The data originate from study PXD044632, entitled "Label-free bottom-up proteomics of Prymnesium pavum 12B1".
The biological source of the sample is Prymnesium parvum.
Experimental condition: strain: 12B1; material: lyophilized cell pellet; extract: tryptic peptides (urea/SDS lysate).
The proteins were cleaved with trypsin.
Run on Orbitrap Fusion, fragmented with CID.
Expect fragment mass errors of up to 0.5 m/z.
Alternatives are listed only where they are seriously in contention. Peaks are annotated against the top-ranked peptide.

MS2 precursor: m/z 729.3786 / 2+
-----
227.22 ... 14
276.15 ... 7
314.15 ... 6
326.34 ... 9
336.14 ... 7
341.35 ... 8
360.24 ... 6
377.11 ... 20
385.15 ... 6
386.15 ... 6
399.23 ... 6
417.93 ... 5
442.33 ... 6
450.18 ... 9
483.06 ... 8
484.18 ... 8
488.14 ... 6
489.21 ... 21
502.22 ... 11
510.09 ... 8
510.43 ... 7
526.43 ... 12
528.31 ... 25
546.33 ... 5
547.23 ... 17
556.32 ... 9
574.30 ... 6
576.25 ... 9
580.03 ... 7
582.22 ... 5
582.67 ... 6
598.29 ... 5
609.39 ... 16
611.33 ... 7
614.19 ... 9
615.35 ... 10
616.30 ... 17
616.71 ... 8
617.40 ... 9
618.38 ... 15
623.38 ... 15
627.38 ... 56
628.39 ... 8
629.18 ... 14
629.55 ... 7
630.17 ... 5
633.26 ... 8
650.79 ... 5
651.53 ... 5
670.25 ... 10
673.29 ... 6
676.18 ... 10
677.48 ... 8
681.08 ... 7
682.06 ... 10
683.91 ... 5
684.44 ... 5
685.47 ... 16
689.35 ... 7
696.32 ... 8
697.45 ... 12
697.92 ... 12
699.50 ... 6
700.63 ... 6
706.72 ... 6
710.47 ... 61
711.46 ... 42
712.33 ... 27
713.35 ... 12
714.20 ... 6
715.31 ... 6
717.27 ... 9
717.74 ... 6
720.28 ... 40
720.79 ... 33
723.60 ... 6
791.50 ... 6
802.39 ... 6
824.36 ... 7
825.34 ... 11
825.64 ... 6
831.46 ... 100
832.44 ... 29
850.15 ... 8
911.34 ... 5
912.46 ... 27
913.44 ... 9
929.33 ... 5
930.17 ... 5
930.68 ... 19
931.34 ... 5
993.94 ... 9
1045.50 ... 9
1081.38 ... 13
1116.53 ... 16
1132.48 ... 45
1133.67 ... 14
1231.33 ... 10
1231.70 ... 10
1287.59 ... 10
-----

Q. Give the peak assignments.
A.
y4+: 489.21
y5+ +S: 576.25
y6+ +G: 633.26
y8+ +TP: 831.46
y10+ +DV: 1045.50
y11+ +S: 1132.48
y12+ +V: 1231.70
b2+ +IL: 227.22
b3+ +V: 326.34
b5+ +SD: 528.31
b6+ +V: 627.38
b8+ +TP: 825.34
y9-H2O+: 912.46
b5-H2O+: 510.43
b6-H2O+: 609.39
b7-H2O+: 710.47
y6-NH3+ or y12++: 616.30
precursor-H2O++: 720.28
b6+ 13C: 628.39
y8+ 13C: 832.44
y11+ 13C: 1133.67

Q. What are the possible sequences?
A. ILVSDVTPGSQADR (prob. 99%)

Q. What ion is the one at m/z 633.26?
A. The signal at m/z 633.26 corresponds to y6+, namely the last 6 residues (GSQADR), charge 1+.

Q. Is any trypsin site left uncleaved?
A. It has none.

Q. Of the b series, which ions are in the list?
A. b2, b3, b5, b6 and b8.